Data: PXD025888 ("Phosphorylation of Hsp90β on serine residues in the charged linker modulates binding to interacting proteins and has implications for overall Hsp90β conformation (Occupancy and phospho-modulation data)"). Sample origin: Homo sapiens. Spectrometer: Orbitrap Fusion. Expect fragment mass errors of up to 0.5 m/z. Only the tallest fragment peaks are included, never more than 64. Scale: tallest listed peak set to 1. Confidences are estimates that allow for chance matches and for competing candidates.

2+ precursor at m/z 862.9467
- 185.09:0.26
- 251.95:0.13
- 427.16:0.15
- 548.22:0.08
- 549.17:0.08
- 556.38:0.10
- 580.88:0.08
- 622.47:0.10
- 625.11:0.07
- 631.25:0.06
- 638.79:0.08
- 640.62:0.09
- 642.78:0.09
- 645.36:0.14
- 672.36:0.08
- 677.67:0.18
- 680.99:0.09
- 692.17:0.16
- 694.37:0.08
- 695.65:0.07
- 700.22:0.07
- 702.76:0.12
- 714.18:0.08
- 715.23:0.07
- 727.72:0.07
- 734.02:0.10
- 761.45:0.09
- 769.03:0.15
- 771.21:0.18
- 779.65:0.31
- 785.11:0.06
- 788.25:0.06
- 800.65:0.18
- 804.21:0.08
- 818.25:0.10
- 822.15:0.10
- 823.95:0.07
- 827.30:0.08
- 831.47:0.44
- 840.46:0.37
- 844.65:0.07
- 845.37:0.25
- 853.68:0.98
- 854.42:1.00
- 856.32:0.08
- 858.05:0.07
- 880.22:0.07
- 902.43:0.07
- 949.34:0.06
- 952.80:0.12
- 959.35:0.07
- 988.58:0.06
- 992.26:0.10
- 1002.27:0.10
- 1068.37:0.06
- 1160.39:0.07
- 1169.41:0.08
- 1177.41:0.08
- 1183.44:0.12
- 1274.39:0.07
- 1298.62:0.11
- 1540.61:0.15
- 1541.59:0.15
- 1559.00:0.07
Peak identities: 185.09 y1, 427.16 b3, 548.22 y4, 556.38 b4, 638.79 b10(2+), 702.76 b11(2+), 779.65 y12(2+), 788.25 b6-H2O, 853.68 precursor-H2O(2+), 1160.39 b9-NH3, 1177.41 b9, 1298.62 y10, 1540.61 b12, 1541.59 b12 13C
Leading candidate: R[+10.0083]MEELHNQEVQK[+8.0142]R[+10.0083]
Posterior probability: 99%
Mods: a heavy SILAC label on R1, a heavy SILAC label on K12 and a heavy SILAC label on R13
Calculated mass: 1723.8782 Da
Error: +0.4 ppm
Bond coverage: 7 of 12
Neutral mass: 1723.879 Da
Residues whose order the peaks leave open: M2-E3, L5-E9